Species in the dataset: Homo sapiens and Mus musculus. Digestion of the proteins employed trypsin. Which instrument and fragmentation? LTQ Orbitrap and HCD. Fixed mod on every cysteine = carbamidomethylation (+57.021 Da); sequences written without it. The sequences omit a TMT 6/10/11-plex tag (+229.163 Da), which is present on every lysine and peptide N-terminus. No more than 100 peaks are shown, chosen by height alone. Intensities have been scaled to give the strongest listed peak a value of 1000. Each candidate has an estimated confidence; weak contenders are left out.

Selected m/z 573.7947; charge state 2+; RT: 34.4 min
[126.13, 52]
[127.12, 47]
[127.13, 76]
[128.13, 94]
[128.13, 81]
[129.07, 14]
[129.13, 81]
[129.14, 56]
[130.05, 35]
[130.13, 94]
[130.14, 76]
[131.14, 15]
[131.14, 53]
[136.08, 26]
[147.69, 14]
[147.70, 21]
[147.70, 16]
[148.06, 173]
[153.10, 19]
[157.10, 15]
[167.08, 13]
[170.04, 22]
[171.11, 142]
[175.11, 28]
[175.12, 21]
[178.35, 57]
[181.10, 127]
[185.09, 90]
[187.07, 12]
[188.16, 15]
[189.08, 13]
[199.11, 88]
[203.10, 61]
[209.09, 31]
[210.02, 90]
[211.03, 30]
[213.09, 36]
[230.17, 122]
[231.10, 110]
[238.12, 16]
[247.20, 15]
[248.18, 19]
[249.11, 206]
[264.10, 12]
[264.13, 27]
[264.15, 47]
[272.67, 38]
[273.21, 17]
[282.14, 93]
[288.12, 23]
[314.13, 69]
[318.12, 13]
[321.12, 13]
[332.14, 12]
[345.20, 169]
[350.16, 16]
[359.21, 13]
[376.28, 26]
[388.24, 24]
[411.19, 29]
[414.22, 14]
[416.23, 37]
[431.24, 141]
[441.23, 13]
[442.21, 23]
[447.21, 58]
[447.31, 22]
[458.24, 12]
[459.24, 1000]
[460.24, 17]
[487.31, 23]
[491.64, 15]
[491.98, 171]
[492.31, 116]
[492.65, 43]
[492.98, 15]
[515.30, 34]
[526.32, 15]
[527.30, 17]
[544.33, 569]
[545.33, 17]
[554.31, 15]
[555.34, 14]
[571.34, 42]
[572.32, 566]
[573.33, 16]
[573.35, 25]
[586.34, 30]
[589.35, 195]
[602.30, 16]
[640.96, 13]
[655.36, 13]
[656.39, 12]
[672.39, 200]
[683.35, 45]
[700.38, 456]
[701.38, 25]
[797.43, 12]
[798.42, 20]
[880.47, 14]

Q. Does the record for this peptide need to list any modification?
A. No, nothing to report.

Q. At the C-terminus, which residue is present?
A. Glutamate, written E.

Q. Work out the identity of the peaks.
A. [(148.06, "y1"), (249.11, "y2"), (350.16, "y3"), (447.21, "y4"), (345.20, "b1"), (459.24, "b2"), (700.38, "b4"), (797.43, "b5"), (130.05, "y1-H2O"), (231.10, "y2-H2O"), (332.14, "y3-H2O"), (441.23, "b2-H2O"), (442.21, "b2-NH3"), (554.31, "b3-H2O"), (683.35, "b4-NH3"), (880.47, "b6-H2O"), (431.24, "a2"), (544.33, "a3"), (672.39, "a4"), (171.11, "PT-CO internal"), (175.11, "TT-CO internal"), (181.10, "PT-H2O internal"), (185.09, "TT-H2O internal"), (199.11, "PT internal"), (203.10, "TT internal"), (230.17, "whole tag"), (126.13, "reporter ion"), (127.12, "reporter ion"), (127.13, "reporter ion"), (128.13, "reporter ion"), (128.13, "reporter ion"), (129.13, "reporter ion"), (129.14, "reporter ion"), (130.13, "reporter ion"), (130.14, "reporter ion"), (131.14, "reporter ion"), (131.14, "reporter ion"), (460.24, "b2 isotope"), (545.33, "a3 isotope"), (701.38, "b4 isotope")]

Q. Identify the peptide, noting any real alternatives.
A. DNIQPTTE
Confidence: high

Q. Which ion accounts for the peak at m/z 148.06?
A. The identity of the m/z 148.06 peak is y1: the last residue (E), charge 1+.

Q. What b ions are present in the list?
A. b1, b2, b4 and b5.

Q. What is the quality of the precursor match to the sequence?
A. A theoretical m/z of 573.7956 puts the error at -1.6 ppm.